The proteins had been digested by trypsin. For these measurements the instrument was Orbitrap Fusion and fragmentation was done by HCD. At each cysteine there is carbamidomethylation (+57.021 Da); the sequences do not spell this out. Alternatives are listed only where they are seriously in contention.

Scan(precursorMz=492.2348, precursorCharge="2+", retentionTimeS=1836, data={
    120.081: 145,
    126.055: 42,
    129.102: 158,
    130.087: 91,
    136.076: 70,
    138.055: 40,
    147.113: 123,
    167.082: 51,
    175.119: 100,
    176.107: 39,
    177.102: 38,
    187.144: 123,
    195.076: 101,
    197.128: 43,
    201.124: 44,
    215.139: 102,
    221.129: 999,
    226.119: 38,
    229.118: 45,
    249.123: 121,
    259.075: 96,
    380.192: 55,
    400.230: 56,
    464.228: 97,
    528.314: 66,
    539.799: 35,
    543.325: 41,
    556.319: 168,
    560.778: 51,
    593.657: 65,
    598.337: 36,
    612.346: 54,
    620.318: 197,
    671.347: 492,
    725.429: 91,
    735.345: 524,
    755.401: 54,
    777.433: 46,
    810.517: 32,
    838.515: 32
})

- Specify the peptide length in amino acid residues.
  The peptide is 9 residues long.

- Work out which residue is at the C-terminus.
  The residue is arginine (R).

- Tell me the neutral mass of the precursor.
  982.455 Da; that is (m/z − 1.00728) times 2.

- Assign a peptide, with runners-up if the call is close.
  TFDGVM[+15.9949]AAR, probability 0.99

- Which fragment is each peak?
  120.081 imm. F; 175.119 y1; 221.129 a2; 249.123 b2; 400.230 y4-CH4SO; 464.228 y4; 556.319 y6-CH4SO; 620.318 y6; 671.347 y7-CH4SO; 735.345 y7